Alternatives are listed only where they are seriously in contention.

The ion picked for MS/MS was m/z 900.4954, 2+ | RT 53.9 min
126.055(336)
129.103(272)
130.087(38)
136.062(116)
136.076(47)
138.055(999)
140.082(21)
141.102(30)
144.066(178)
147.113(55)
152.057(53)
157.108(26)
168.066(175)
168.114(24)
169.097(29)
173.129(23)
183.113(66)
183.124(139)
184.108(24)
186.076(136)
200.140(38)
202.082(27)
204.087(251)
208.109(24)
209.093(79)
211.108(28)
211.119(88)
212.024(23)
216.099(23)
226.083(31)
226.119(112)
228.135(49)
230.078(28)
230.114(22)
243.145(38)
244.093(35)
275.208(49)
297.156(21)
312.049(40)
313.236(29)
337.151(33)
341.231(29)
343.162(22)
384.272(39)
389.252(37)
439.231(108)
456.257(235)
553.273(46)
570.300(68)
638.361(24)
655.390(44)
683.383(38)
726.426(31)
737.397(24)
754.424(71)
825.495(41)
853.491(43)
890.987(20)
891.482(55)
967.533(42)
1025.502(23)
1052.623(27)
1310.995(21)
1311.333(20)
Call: RAIDNLAVNLSNENKK selected as M+1
P(correct): 0.99
PTMs: none | Calculated monoisotopic mass: 1797.9697 Da | Bond coverage: 10 of 15 | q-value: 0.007
Explained peaks:
147.113	y1+
275.208	y2+
389.252	y3+
341.231	b3+
456.257	b4+
570.300	b5+
683.383	b6+
754.424	b7+
853.491	b8+
967.533	b9+
129.103	y1-H2O+
130.087	y1-NH3+
211.119	b2-NH3+
439.231	b4-NH3+
553.273	b5-NH3+
737.397	b7-NH3+
313.236	a3+
655.390	a6+
726.426	a7+
825.495	a8+
890.987	parent-H2O++
891.482	parent-NH3++
343.162	int. IDN

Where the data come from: Antibody denatured in SDC/TCEP, alkylated with chloroacetamide, digested with various proteases (trypsin, chymotrypsin, LysC, GluC, AspN, others); antibody-peptide complexes cross-linked with DSS, DSSO or TBDSPP; nanoLC-MS/MS on Orbitrap instruments, some with FAIMS. Sample conditions: material: purified SUMO-remnant antibody; dose: 1 µg antibody; extract: LysC digest. The protein sample was treated with trypsin for digestion. Fragmentation technique: HCD.